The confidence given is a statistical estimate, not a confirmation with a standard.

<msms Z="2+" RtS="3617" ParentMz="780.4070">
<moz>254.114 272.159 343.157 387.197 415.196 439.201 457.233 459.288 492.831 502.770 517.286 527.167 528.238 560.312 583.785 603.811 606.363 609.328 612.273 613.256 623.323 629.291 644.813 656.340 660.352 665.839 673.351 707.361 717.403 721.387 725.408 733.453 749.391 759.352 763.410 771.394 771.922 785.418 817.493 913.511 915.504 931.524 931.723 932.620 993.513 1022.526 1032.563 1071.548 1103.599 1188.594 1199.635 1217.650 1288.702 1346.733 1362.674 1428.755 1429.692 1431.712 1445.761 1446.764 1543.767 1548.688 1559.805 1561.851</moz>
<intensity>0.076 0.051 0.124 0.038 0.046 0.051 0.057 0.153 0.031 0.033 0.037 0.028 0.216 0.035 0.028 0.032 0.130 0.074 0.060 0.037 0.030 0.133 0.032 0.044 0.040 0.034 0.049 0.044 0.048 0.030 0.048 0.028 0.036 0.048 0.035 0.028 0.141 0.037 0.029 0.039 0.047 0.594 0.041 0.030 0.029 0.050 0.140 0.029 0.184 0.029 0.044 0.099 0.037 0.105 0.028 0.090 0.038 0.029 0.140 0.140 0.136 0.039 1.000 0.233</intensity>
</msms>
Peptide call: (ac)-ATGANATPLDFPSKK
Chance of being right: 0.99
Chemical formula: C69H110N18O23; Precursor error: +0.2 ppm; Bonds covered: 11 of 14; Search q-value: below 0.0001; Organism: Homo sapiens
Fragment annotation:
b3-18	254.114
b4	343.157
b5-18	439.201
y4	459.288
b6	528.238
y5	606.363
y11^2	609.328
b7-17	612.273
b7	629.291
y13^2	673.351
b14^2	707.361
y6	721.387
precursor-18^2	771.394
y8-18	913.511
y8	931.524
y9	1032.563
y10	1103.599
y11-18	1199.635
y11	1217.650
y12	1288.702
y14-18	1428.755
y14	1446.764
precursor	1559.805

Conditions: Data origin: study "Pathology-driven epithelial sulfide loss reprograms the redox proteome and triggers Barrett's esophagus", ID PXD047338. The specimen is from Homo sapiens. The sample: material: esophageal biopsy. Proteins were proteolysed with trypsin. Acquisition was done on timsTOF Pro 2.